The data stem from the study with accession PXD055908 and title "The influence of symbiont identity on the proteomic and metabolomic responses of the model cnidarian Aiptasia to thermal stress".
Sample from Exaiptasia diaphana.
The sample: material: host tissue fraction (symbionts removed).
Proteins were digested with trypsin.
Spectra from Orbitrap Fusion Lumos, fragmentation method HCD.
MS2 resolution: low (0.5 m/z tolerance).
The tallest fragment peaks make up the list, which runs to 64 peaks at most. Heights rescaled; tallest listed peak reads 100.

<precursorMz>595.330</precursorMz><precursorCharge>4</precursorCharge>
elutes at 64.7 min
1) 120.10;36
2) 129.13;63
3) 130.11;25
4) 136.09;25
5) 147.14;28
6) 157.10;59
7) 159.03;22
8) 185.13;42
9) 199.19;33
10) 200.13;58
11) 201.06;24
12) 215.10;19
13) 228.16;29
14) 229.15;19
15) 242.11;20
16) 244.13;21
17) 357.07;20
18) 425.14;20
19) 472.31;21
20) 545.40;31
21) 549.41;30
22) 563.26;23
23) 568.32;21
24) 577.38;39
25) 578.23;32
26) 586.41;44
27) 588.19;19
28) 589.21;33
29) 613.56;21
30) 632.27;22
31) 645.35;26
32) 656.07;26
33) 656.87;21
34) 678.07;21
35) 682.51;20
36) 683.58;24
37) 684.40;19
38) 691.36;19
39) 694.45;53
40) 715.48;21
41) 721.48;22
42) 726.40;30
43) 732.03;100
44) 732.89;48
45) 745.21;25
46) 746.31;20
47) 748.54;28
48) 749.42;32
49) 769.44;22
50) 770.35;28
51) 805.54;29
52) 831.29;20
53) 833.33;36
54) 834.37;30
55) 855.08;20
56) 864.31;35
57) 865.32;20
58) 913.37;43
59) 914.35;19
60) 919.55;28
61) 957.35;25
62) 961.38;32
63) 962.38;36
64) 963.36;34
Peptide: ALLDKEVLDQEKGH[+57.0215]LADVLSK 0.45; or ALLDKEVLDQE[+57.0215]KGHLADVLSK 0.20
The peaks do not settle the modification site.
Measured neutral mass: 2377.291 Da
Assigned peaks for the leading candidate:
1) 120.10;36 "unassigned"
2) 129.13;63 "y1-H2O"
3) 130.11;25 "unassigned"
4) 136.09;25 "unassigned"
5) 147.14;28 "y1"
6) 157.10;59 "a2"
7) 159.03;22 "unassigned"
8) 185.13;42 "b2"
9) 199.19;33 "unassigned"
10) 200.13;58 "unassigned"
11) 201.06;24 "unassigned"
12) 215.10;19 "unassigned"
13) 228.16;29 "unassigned"
14) 229.15;19 "unassigned"
15) 242.11;20 "unassigned"
16) 244.13;21 "unassigned"
17) 357.07;20 "unassigned"
18) 425.14;20 "unassigned"
19) 472.31;21 "unassigned"
20) 545.40;31 "b14^3+"
21) 549.41;30 "unassigned"
22) 563.26;23 "b10^2+ or y10^2+"
23) 568.32;21 "unassigned"
24) 577.38;39 "unassigned"
25) 578.23;32 "unassigned"
26) 586.41;44 "unassigned"
27) 588.19;19 "unassigned"
28) 589.21;33 "unassigned"
29) 613.56;21 "y16^3+"
30) 632.27;22 "y6"
31) 645.35;26 "b17^3+"
32) 656.07;26 "unassigned"
33) 656.87;21 "unassigned"
34) 678.07;21 "unassigned"
35) 682.51;20 "unassigned"
36) 683.58;24 "unassigned"
37) 684.40;19 "unassigned"
38) 691.36;19 "y12^2+"
39) 694.45;53 "y18^3+"
40) 715.48;21 "unassigned"
41) 721.48;22 "unassigned"
42) 726.40;30 "unassigned"
43) 732.03;100 "unassigned"
44) 732.89;48 "unassigned"
45) 745.21;25 "unassigned"
46) 746.31;20 "unassigned"
47) 748.54;28 "unassigned"
48) 749.42;32 "unassigned"
49) 769.44;22 "b7"
50) 770.35;28 "unassigned"
51) 805.54;29 "y14^2+"
52) 831.29;20 "unassigned"
53) 833.33;36 "unassigned"
54) 834.37;30 "unassigned"
55) 855.08;20 "y15^2+"
56) 864.31;35 "unassigned"
57) 865.32;20 "unassigned"
58) 913.37;43 "unassigned"
59) 914.35;19 "unassigned"
60) 919.55;28 "y16^2+"
61) 957.35;25 "unassigned"
62) 961.38;32 "unassigned"
63) 962.38;36 "unassigned"
64) 963.36;34 "unassigned"